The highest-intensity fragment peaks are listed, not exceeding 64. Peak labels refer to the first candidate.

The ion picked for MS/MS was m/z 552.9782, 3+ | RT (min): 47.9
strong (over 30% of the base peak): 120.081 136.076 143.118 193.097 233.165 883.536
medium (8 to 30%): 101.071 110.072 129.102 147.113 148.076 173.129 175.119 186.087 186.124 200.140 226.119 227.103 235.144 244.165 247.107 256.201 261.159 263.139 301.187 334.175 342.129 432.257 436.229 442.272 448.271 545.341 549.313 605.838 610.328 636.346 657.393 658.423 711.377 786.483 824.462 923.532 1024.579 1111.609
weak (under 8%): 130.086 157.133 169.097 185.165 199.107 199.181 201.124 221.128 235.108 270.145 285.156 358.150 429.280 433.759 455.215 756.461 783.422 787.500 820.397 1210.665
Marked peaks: 136.076 (immonium Y), 235.144 (a2), 263.139 (b2), 605.838 (y10²⁺), 334.175 (b3), 147.113 (y1), 129.102 (y1-H2O), 657.393 (y5), 244.165 (y2), 756.461 (y6), 130.086 (y1-NH3), 1210.665 (y10), 429.280 (y3)
Peptide call: VYALPEDLVEVK[+57.0215]PK (more likely than not, 70%)
Precursor neutral mass: 1655.913 Da

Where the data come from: The study covers Homo sapiens and Mus musculus. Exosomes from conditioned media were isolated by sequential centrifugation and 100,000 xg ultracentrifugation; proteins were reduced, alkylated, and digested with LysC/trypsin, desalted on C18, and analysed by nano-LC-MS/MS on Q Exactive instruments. Conditions of this sample: strain: 4T1 (breast cancer cell line); material: exosomes from cell culture supernatant; extract: sequential ultracentrifugation, tryptic digest. The protease used was trypsin. Method used for fragmentation: HCD.